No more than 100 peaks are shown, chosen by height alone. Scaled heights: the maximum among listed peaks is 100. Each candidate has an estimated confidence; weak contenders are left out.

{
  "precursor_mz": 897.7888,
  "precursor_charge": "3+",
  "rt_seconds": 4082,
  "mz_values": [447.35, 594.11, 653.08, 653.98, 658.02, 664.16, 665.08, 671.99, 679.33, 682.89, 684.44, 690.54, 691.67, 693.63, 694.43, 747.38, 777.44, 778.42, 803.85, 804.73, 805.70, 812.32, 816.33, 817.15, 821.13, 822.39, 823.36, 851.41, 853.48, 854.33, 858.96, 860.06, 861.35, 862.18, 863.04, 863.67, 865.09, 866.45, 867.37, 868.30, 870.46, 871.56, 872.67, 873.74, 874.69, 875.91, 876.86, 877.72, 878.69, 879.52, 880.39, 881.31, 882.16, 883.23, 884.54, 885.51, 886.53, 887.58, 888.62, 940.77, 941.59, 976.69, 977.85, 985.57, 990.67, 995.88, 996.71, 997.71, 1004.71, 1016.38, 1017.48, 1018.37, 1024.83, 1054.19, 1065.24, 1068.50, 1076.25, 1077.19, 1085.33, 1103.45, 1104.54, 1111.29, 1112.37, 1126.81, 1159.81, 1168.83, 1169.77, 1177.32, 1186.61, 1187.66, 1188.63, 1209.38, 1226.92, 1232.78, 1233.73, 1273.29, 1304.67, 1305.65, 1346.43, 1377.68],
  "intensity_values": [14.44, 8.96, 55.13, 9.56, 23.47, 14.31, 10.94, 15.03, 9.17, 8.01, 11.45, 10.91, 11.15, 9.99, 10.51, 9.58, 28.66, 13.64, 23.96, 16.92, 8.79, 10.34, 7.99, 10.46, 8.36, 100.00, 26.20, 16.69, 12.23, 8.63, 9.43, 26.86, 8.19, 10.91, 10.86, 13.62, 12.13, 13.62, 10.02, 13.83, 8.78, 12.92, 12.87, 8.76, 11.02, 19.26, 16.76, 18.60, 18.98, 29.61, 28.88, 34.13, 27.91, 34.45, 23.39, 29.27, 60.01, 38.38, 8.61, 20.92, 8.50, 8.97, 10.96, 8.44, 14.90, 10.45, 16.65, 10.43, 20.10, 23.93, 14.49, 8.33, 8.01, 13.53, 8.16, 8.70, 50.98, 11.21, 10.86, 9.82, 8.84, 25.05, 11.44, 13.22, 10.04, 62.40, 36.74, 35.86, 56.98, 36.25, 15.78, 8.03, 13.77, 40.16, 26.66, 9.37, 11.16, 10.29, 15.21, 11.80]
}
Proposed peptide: NIKDNVQGTDYEKPVNEAITSVEK
Assignment confidence: 99%
Modifications: none
Theoretical neutral mass: 2690.3399 Da
Explained intensity: 29%
Cleavages seen: 14 of 23
Observed mass: 2690.345 Da
Residues whose order the peaks leave open: N1-I2, G8-T9, Y11-E12, P14-V15, N16-E17, A18-I19, T20-E23
Labelled peaks:
ion	m/z
y12++	658.02
b6	684.44
y7	747.38
y14++	803.85
b7	812.32
y22-H2O+++	816.33
y22+++	822.39
b15++ or b8-H2O	851.41
y15++	861.35
y17++	940.77
y9	990.67
y18++	1004.71
y19++	1054.19
b19++	1065.24
b10-NH3	1068.50
y20++	1111.29
y21++	1168.83
y11	1186.61
y11 13C	1187.66
y22++	1232.78
b23++	1273.29
b12	1377.68

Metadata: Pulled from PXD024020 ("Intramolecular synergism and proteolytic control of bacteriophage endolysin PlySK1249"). Species in the dataset: Streptococcus agalactiae FSL S3-026 and Streptococcus dysgalactiae subsp. equisimilis SK1249. Cleaved with trypsin. The fragment scans are low resolution (about ±0.5 m/z).